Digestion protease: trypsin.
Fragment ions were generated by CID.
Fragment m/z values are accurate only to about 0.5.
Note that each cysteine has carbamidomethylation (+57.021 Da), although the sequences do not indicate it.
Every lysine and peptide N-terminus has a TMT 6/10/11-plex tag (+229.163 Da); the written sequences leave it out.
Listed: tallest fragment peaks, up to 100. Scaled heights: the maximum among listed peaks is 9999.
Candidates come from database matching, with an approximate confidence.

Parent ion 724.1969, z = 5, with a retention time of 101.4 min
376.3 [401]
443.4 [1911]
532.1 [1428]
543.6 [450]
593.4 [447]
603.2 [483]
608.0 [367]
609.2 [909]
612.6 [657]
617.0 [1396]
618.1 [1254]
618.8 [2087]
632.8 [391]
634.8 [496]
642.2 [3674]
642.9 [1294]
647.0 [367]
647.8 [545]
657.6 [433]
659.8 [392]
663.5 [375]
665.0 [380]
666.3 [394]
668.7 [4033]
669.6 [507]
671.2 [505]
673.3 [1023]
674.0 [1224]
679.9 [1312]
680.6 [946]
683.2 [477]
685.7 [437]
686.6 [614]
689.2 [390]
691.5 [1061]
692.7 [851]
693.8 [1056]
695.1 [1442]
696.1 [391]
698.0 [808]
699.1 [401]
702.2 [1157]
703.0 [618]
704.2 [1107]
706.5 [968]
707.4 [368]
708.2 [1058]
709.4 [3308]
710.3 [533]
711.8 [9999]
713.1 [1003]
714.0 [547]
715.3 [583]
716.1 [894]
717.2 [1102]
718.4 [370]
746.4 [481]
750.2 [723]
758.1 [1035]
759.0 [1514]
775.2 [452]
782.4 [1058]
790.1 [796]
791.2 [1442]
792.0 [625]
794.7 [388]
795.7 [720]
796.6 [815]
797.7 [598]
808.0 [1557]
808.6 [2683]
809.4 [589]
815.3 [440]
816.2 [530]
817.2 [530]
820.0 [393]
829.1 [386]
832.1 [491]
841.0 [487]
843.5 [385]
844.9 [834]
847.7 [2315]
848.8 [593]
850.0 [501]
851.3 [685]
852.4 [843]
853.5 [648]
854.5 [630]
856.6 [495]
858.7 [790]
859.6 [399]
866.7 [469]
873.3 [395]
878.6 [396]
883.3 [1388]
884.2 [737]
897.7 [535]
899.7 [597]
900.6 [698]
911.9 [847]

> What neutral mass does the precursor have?
Taking the proton mass 1.00728 off the m/z and then multiplying by 5 gives 3615.948 Da.

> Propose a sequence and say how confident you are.
RLAAEDVTFIGPDTHAIQAM(ox)GDKIESK
Confidence in the match: 95%

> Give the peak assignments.
376.3  y1
443.4  b6^2+
617.0  b9^2+
642.2  b16^3+
668.7  y14^3+
702.2  b11^2+
791.2  y10^2+
808.0  b13^2+
847.7  y11^2+

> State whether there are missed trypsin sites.
2 skipped, after R1 and K23.

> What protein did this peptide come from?
Propionyl-CoA carboxylase alpha chain, mitochondrial (Pcca, Q91ZA3), residues 151 to 177.

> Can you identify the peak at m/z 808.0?
m/z 808.0, ion b13^2+, the first 13 residues (RLAAEDVTFIGPD), charge 2+.

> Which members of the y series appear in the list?
y1, y10, y11 and y14.